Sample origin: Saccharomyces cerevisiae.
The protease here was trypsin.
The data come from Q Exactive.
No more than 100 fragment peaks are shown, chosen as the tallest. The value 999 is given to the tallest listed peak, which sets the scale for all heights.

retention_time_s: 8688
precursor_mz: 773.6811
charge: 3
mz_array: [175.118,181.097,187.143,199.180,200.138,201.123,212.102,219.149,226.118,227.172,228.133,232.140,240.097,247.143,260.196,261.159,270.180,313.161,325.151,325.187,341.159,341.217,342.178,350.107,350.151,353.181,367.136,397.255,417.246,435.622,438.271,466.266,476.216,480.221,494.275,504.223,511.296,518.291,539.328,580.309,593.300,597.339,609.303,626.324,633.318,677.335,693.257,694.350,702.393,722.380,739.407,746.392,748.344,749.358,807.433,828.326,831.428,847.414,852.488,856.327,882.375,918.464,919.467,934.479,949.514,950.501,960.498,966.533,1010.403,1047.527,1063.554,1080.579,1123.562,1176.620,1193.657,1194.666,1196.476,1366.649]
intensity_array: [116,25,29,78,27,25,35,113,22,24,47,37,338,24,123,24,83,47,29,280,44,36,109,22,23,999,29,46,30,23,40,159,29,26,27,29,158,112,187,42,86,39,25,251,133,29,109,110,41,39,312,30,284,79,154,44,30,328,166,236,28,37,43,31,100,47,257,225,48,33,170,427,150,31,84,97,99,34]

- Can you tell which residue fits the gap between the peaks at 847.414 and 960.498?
  Delta = 113.084; match: leucine or isoleucine (L/I) (residue mass 113.084).

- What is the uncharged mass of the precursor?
  Subtract 1.00728 from the m/z and multiply the result by 3: 2318.021 Da.

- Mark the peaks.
  175.118 (y1) | 341.159 (internal PGW) | 367.136 (internal HDN) | 417.246 (y3) | 504.223 (internal YPGW) | 518.291 (y4) | 633.318 (y5) | 693.257 (b5) | 748.344 (y6) | 828.326 (a6) | 847.414 (y7) | 856.327 (b6) | 960.498 (y8) | 1010.403 (b8) | 1123.562 (y9) | 1196.476 (b9) | 1366.649 (y11)

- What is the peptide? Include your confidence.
  YHDNYYPGWYLVDDTLER
Match confidence: firm, 99%

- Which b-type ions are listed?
  b5, b6, b8 and b9.

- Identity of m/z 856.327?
  m/z 856.327 corresponds to b6, i.e. the first 6 residues (YHDNYY), charge 1+.

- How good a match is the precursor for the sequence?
  Using the theoretical m/z of 773.6833, one obtains an error of -2.8 ppm.

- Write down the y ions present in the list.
  y1, y3, y4, y5, y6, y7, y8, y9 and y11.